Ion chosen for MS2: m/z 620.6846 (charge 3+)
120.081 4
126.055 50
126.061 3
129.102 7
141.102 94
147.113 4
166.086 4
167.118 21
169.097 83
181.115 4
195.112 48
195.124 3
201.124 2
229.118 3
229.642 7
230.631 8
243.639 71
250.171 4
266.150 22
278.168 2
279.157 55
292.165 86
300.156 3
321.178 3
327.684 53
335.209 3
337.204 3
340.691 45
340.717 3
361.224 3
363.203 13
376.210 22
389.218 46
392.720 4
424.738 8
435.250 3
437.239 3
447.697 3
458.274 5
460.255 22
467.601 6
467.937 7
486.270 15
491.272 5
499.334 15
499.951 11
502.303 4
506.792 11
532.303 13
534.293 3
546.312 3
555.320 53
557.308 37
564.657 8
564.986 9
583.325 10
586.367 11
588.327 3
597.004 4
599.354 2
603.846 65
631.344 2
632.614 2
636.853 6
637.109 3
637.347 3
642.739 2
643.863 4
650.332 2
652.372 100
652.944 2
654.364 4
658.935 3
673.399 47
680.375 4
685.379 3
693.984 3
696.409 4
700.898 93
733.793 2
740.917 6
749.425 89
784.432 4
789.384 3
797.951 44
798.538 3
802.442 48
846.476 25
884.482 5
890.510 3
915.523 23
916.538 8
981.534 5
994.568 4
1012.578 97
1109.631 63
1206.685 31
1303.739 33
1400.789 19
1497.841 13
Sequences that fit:
#1 APPPPPPPPPLESSPRVK, probable
#2 PAPPPPPPPPLESSPRVK, unlikely
These differ by one swap of neighbours.
Share of listed intensity explained: 76%; Termini: one end was not made by the enzyme; Order not fixed by the main ion series: P15-V17
Fragment matches for the leading candidate: 652.372: y12++; 1012.578: y9+; 141.102: a2+; 700.898: y13++; 749.425: y14++; 292.165: int(PPP); 169.097: b2+; 603.846: y11++; 1109.631: y10+; 555.320: y10++; 195.112: int(PP); 802.442: y7+; 673.399: y6+; 389.218: int(PPPP); 797.951: y15++; 557.308: b6+; 1303.739: y12+; 1206.685: y11+; 846.476: y16++; 915.523: y8+; 460.255: b5+; 266.150: b3+; 167.118: int(PP-CO); 1400.789: y13+; 486.270: int(PPPPP); 499.334: y4+; 1497.841: y14+; 363.203: b4+; 532.303: y15+++; 586.367: y5+; 506.792: y9++; 583.325: int(PPPPPP); 564.986: y16+++ isotope; 564.657: y16+++; 129.102: y1-H2O+; 740.917: y14-NH3++; 392.720: y7-H2O++; 147.113: y1+; 643.863: y12-NH3++; 994.568: y9-H2O+; 597.004: y17+++; 654.364: b7+; 784.432: y7-H2O+; 502.303: int(PPPPL); 250.171: y4++; 437.239: int(PPLE); 546.312: y10-H2O++; 335.209: a4+; 337.204: y6++; 534.293: int(PPPLE); 599.354: int(PPPPPL); 631.344: int(PPPPLE)

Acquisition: For digestion, trypsin was used. The fragmentation method was HCD, and the measurements were made on Orbitrap Exploris 480.